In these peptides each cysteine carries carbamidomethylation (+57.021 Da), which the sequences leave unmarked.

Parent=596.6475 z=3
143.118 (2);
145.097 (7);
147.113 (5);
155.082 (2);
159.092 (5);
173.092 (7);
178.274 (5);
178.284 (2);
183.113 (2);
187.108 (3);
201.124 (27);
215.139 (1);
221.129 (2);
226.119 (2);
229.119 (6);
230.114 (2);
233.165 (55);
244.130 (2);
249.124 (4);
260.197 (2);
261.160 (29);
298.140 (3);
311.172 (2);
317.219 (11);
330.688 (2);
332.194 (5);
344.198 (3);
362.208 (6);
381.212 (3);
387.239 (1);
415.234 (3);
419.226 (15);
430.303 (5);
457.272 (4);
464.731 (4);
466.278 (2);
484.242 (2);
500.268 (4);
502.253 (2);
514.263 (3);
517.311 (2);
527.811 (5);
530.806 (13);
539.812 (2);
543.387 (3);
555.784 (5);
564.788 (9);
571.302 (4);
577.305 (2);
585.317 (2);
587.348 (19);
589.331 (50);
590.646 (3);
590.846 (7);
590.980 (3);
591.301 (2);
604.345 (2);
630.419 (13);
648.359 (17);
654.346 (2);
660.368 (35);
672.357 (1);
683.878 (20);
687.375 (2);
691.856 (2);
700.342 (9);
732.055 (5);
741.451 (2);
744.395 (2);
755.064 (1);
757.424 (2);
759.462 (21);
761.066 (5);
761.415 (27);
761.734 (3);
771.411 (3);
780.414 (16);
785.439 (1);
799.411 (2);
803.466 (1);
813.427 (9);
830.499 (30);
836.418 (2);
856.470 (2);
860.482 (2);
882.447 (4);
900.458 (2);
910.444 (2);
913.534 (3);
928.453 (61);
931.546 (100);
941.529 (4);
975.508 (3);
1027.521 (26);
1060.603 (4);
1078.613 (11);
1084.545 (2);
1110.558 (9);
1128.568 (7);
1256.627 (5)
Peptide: DLWRIEDVTAGLSANK 0.99
Mods: none | Elemental formula: C78H126N22O26 | Precursor mass error: -0.4 ppm | Bond coverage: 13 of 15
Identified fragments: 147.113 = y1; 261.160 = y2; 332.194 = y3; 419.226 = y4; 589.331 = y6; 660.368 = y7; 330.688 = y7²⁺; 761.415 = y8; 381.212 = y8²⁺; 860.482 = y9; 975.508 = y10; 687.375 = y13²⁺; 780.414 = y14²⁺; 229.119 = b2; 571.302 = b4; 813.427 = b6; 928.453 = b7; 464.731 = b7²⁺; 1027.521 = b8; 514.263 = b8²⁺; 1128.568 = b9; 564.788 = b9²⁺; 1256.627 = b11; 244.130 = y2-NH3; 744.395 = y8-NH3; 771.411 = y14-H2O²⁺; 910.444 = b7-H2O; 1110.558 = b9-H2O; 555.784 = b9-H2O²⁺; 591.301 = b10-H2O²⁺; 201.124 = a2; 900.458 = a7; 590.646 = prec-H2O³⁺; 145.097 = int. TA-CO; 155.082 = int. TA-H2O; 173.092 = int. TA; 230.114 = int. TAG; 585.317 = int. WRIE; 159.092 = W immonium; 590.980 = prec-H2O³⁺ 13C
Further peaks fit a co-eluting peptide: LFTAESLIGLK, charge 2, m/z 596.35; its peaks: 260.197 = y2; 317.219 = y3; 362.208 = b3; 430.303 = y4; 543.387 = y5; 630.419 = y6; 759.462 = y7; 830.499 = y8; 931.546 = y9; 1078.613 = y10

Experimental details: Species listed for the study: Homo sapiens and Mus musculus. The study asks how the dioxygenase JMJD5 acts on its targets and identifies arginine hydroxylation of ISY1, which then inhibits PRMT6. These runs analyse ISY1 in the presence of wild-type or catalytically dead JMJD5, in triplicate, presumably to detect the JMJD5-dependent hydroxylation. PAC digest on HILIC beads (KingFisher) with trypsin; nanoLC on 25 cm Aurora C18 column, 70 min gradient; Orbitrap Fusion Lumos, DIA mode (45 windows). Experimental condition: genotype: JMJD5 catalytically dead mutant. The proteins were cleaved with trypsin. Fragmentation: HCD; instrument: Orbitrap Fusion Lumos.